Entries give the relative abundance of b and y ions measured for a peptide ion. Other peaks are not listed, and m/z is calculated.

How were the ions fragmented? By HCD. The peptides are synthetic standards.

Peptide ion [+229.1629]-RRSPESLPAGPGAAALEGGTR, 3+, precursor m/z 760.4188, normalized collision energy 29
175.119 34 y1
271.690 14 b2 2+
315.206 4 b3 2+
333.188 3 y3
386.271 10 b1
390.210 79 y4
423.227 3 y9 2+
428.254 53 b5 2+
471.770 27 b6 2+
500.265 21 y11 2+
519.252 13 y5
528.312 37 b7 2+
542.372 3 b2
576.838 17 b8 2+
612.357 30 b9 2+
612.820 43 y14 2+
632.336 40 y6
640.867 41 b10 2+
669.362 4 y15 2+
689.394 3 b11 2+
703.373 39 y7
717.904 14 b12 2+
753.423 14 b13 2+
774.410 43 y8
788.941 19 b14 2+
824.460 36 b15 2+
845.448 23 y9
855.500 3 b5
881.002 20 b16 2+
902.469 30 y10
942.532 4 b6
945.523 61 b17 2+
947.492 9 y20 2+
974.034 9 b18 2+
999.522 64 y11
1002.545 11 b19 2+
1053.069 23 b20 2+
1055.616 13 b7
1056.543 70 y12
1127.580 39 y13
1223.706 4 b9
1224.633 100 y14
1280.727 4 b10
1337.717 13 y15
1424.749 20 y16
1650.845 16 y18
1737.877 4 y19

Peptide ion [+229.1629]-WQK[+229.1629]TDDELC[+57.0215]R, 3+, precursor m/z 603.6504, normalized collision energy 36
175.119 100 y1
335.150 4 y2
416.250 15 b1
448.234 22 y3
451.287 11 b3 2+
501.810 7 b4 2+
544.308 11 b2
559.324 52 b5 2+
577.276 52 y4
616.837 93 b6 2+
633.321 11 y8 2+
681.359 81 b7 2+
692.303 37 y5
697.351 19 y9 2+
737.901 30 b8 2+
807.330 7 y6
817.916 30 b9 2+
908.378 11 y7

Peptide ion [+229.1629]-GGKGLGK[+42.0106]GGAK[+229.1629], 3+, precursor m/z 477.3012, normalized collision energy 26
321.710 4 b5 2+
350.221 6 b6 2+
366.234 16 y5 2+
376.276 17 y1
394.745 12 y6 2+
435.274 35 b7 2+
447.313 10 y2
451.287 2 y7 2+
463.785 11 b8 2+
472.308 12 b3
479.798 1 y8 2+
492.295 3 b9 2+
504.334 31 y3
527.814 4 b10 2+
529.330 9 b4
561.356 100 y4
642.414 18 b5
699.435 9 b6
731.461 4 y5
788.483 12 y6

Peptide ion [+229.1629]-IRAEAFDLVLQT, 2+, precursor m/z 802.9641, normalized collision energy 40
120.066 3 y1
248.124 3 y2
343.254 2 b1
459.274 2 b6 2+
499.355 2 b2
516.787 100 b7 2+
573.329 22 b8 2+
622.864 5 b9 2+
699.435 3 b4
770.472 1 b5
917.541 2 b6
1032.568 36 b7
1145.652 9 b8
1244.720 4 b9

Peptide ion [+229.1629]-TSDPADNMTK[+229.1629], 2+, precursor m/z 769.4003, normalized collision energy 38
331.218 10 b1
376.276 25 y1
418.250 7 b2
477.323 14 y2
533.277 100 b3
608.364 7 y3
701.367 4 b5
722.407 29 y4
816.394 18 b6
837.434 6 y5
908.471 3 y6
930.437 5 b7
1005.524 50 y7
1061.477 3 b8
1162.525 2 b9
1207.583 3 y9

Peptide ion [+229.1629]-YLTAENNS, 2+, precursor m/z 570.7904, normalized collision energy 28
106.050 2 y1
220.093 14 y2
334.136 7 y3
393.234 10 b1
506.318 20 b2
607.365 48 b3
678.402 80 b4
807.445 100 b5
921.488 61 b6

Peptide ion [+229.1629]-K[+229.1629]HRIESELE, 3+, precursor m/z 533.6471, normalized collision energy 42
148.060 96 y1
261.145 23 y2
362.747 13 b2 2+
440.798 20 b3 2+
497.340 5 b4 2+
561.861 38 b5 2+
587.428 9 b1
605.377 34 b6 2+
669.898 100 b7 2+
724.487 2 b2
726.440 3 b8 2+
875.447 2 y7
1012.506 4 y8